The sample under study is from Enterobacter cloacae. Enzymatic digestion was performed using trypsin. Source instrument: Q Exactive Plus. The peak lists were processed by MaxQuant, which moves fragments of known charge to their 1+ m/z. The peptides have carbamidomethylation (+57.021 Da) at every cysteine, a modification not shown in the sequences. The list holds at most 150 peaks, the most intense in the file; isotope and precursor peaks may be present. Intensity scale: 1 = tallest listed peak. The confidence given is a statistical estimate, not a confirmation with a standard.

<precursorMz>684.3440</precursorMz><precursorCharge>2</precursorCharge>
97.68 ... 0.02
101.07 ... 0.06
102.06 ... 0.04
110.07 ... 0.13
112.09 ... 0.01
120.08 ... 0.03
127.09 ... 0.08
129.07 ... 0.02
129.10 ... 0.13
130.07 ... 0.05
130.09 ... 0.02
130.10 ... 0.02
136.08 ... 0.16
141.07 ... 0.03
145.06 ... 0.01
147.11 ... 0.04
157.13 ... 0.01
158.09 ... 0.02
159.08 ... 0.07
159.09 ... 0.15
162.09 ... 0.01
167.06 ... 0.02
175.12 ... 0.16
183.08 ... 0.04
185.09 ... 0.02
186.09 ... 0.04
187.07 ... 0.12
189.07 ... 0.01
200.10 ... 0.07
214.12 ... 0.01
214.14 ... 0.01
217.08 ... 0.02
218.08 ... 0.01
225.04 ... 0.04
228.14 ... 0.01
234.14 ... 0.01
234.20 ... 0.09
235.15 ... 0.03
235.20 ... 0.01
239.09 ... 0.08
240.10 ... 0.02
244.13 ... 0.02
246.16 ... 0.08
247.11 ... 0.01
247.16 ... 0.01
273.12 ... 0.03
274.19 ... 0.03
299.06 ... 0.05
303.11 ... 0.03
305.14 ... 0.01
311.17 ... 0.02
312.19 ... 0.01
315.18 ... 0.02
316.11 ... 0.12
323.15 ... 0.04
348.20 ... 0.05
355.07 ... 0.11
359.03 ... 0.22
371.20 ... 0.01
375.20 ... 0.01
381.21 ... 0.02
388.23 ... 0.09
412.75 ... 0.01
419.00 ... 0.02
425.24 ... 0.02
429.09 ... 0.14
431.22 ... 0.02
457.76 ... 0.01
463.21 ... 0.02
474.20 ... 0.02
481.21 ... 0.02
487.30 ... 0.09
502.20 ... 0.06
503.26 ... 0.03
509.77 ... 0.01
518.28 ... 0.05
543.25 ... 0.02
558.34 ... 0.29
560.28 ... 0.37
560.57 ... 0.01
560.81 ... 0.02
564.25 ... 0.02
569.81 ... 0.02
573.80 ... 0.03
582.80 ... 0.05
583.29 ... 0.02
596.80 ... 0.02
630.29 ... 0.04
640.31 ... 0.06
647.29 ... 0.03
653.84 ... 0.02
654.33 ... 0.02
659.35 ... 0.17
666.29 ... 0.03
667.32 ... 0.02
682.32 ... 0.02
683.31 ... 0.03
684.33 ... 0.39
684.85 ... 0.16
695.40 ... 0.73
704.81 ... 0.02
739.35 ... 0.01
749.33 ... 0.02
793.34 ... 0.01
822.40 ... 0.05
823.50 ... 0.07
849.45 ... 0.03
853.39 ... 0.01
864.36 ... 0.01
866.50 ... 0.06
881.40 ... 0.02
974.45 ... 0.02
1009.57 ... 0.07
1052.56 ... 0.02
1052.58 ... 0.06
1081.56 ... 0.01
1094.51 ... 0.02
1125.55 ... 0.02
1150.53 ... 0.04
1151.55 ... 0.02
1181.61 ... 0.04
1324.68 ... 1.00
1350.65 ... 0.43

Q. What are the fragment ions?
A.
ion	m/z
immonium E	102.06
immonium H	110.07
immonium R-NH3	112.09
y1-NH3	158.09
a2	159.08
immonium W	159.09
y1	175.12
b2	187.07
y2	274.19
b3	316.11
y6 2+	348.20
y3-NH3	371.20
y3	388.23
y7-NH3 2+	425.24
a4	474.20
y4	487.30
b4	502.20
y8-NH3 2+	518.28
y5	558.34
y9-NH3 2+	582.80
y6	695.40
b6-NH3	793.34
b7-NH3	864.36
y7	866.50
b7	881.40
y8	1052.58
b9	1094.51
y9	1181.61

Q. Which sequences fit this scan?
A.
- GEEWK[+43.0058]HAVNVR	fairly confident, 90%

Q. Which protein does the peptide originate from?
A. Formate acetyltransferase (pflB, A0A7H8UCN3), residues 21 to 31.

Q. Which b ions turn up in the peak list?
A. b2, b3, b4, b7 and b9.

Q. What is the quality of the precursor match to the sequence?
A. The calculated m/z is 684.3444, so the error is -0.5 ppm.